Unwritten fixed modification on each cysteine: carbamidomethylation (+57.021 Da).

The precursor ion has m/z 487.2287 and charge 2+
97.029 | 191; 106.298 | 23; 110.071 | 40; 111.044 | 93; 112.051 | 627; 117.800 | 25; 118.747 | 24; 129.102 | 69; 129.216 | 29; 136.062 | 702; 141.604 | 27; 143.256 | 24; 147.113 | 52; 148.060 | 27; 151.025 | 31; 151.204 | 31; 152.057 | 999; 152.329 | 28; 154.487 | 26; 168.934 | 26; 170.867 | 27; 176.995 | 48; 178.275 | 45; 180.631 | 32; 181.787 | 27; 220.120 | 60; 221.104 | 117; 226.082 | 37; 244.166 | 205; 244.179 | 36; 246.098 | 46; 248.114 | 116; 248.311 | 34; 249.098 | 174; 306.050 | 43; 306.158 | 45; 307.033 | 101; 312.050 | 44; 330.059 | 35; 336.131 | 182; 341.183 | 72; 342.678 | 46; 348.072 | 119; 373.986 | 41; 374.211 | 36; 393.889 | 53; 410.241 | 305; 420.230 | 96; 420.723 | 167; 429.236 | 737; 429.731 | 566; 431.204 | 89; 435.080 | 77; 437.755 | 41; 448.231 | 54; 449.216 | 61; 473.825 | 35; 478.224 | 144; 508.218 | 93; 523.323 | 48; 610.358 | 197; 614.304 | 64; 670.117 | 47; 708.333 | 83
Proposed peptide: QHSLPS[Phospho]PK [very strong, 99%]
Elemental formula: C39H65N12O15P
Precursor error: -0.2 ppm
Intensity explained: 24%
Residues whose order the peaks leave open: Q1-H2, S3-L4, P5-S6
Peak annotations:
147.113 y1
244.166 y2
508.218 y4
708.333 y6
129.102 y1-18
410.241 y4-98
246.098 y4-17^2
523.323 y5-98
610.358 y6-98
374.211 y7-98^2
248.114 b2-18
249.098 b2-17
336.131 b3-17
448.231 b4-18
449.216 b4-17
478.224 parent-18^2
110.071 imm. H

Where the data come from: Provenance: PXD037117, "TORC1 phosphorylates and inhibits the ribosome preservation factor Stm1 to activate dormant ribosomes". The study's record names Saccharomyces cerevisiae and Homo sapiens. The study asks how TORC1 controls dormant ribosomes held by the preservation factor Stm1 under rapamycin or nitrogen starvation, and whether TORC1 phosphorylates Stm1 on re-feeding; the mammalian ortholog SERBP1 is also studied. Recorded for this sample: extract: phosphopeptides (Fe(III)-IMAC enrichment). Measured on Orbitrap Fusion Lumos.